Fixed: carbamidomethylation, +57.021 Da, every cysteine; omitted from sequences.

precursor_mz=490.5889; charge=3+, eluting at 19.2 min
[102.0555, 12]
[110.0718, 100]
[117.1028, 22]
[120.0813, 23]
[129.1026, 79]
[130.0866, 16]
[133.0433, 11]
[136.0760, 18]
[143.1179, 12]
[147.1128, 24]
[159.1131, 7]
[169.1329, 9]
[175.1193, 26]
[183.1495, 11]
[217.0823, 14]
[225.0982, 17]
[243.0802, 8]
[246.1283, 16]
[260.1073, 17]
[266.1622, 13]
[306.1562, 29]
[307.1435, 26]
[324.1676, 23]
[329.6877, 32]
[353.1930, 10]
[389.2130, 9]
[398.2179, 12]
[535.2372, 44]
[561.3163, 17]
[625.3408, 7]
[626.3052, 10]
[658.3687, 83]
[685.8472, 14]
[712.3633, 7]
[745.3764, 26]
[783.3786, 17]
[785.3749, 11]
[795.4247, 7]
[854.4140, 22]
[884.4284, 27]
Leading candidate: VCISHKPLPMCK (0.99)
Mods: only the fixed ones; Theoretical neutral mass: 1468.7353 Da; Explained intensity: 41%; Backbone bonds with an ion: 6 of 11; Protein: Vitellogenin B (A0A4Y5R7W2); Protein positions: 1285-1296; Residues whose order the peaks leave open: I3-K6, P7-L8, P9-M10
Interpreted peaks:
imm. H: 110.0718
y1-H2O: 129.1026
y4: 535.2372
y2: 307.1435
y6: 745.3764
y1: 147.1128
b2: 260.1073
y1-NH3: 130.0866
y11^2: 685.8472
imm. C(cam): 133.0433
SHK internal: 353.1930

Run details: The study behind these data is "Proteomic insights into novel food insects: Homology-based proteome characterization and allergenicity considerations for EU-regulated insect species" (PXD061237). Experimental condition: material: dried whole insect powder. The proteins underwent trypsin digestion. Data acquired on Q Exactive HF.